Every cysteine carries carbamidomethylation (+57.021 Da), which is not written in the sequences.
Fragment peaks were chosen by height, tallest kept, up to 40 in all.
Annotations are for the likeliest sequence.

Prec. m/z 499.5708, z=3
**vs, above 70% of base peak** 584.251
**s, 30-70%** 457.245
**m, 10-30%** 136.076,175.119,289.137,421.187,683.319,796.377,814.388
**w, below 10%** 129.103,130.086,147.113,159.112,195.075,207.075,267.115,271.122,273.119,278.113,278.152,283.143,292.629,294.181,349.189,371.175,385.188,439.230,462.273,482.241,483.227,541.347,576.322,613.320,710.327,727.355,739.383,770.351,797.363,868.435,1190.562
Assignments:
175.119 → y1 +R
421.187 → y3 +MD
584.251 → y4 +Y
292.629 → y4(2+)
683.319 → y5 +V
770.351 → y6 +S
289.137 → b2 +KC
727.355 → b7
814.388 → b8 +S
273.119 → y2-NH3
1190.562 → y11-H2O
271.122 → b2-H2O
482.241 → b4-NH3
710.327 → b7-NH3
796.377 → b8-H2O
797.363 → b8-NH3
371.175 → int. CPL
439.230 → int. PLGGN
136.076 → imm. Y
Ranking: {"KCPLGGNSVYMDR": "99%"}
Calculated mass: 1495.6912 Da
Matched intensity: 67%
Backbone bonds with an ion: 6 of 12
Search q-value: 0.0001
Measured neutral mass: 1495.691 Da

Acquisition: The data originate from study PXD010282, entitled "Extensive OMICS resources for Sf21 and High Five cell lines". Species in the dataset: Spodoptera frugiperda and Trichoplusia ni. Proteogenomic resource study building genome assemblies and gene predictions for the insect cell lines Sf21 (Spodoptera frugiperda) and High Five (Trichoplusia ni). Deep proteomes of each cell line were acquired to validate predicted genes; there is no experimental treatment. Sample details: strain: High Five; material: cells; extract: tryptic peptides, high pH reversed-phase prefractionated; method: MaxQuant Andromeda peak list, HCD FTMS. The protease used was trypsin. Fragments with a clear isotope pattern were recalculated as singly charged ions.